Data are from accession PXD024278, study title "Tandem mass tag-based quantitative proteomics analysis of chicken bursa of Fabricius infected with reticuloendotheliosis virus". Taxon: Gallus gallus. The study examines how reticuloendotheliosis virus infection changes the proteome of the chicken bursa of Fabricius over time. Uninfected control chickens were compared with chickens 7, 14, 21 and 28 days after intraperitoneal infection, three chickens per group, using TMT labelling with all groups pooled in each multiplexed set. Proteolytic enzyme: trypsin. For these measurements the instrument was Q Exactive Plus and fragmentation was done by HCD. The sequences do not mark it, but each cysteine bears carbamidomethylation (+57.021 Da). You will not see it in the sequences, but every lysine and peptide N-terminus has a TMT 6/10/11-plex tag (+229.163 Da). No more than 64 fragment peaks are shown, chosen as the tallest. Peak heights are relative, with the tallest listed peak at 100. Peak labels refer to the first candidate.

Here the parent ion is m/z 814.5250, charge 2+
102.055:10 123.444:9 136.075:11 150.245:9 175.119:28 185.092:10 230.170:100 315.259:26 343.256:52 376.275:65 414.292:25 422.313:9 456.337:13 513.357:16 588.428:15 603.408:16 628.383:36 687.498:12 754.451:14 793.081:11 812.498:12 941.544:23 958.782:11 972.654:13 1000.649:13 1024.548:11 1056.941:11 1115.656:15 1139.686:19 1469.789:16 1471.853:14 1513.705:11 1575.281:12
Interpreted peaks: immonium E 102.06, cleaved tag 230.17, a1 315.26, b1 343.26, y1 376.28, b2 414.29, b3 513.36, y3 588.43, b4 628.38, y4 687.50, b6 812.50, b7 941.54, y7 1000.65, b9 1139.69
Proposed sequence: LAVDLAEVVIK - confident, 99%
Molecular formula: C70[13C]8H136N14[15N]2O20 | Theoretical neutral mass: 1627.0326 Da | Error: +1.8 ppm | Backbone bonds with an ion: 9 of 10 | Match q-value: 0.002 | Observed mass: 1627.035 Da | Stretches of unproven order: L5-A6